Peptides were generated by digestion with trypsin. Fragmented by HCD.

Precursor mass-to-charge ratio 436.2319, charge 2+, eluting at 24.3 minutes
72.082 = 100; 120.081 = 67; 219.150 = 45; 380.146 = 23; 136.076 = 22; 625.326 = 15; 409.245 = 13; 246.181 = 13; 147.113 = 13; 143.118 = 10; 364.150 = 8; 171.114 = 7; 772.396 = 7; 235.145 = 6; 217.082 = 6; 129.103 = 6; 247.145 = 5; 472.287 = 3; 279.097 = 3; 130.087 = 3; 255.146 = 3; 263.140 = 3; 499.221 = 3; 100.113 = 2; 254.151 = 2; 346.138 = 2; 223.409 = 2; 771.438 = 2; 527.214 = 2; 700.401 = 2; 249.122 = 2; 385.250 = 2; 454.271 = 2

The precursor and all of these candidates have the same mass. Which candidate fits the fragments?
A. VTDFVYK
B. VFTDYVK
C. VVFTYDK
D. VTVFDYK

Selected: B, VFTDYVK.

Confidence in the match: confident
Assignments: {"72.082": "immonium V", "120.081": "immonium F", "129.103": "y1-H2O", "130.087": "y1-NH3", "136.076": "immonium Y", "147.113": "y1", "217.082": "internal TD", "219.150": "a2", "235.145": "internal YV-CO", "246.181": "y2", "247.145": "b2", "249.122": "internal FT", "263.140": "internal YV", "279.097": "internal DY", "364.150": "internal FTD", "380.146": "internal TDY", "409.245": "y3", "527.214": "internal FTDY", "625.326": "y5", "772.396": "y6"}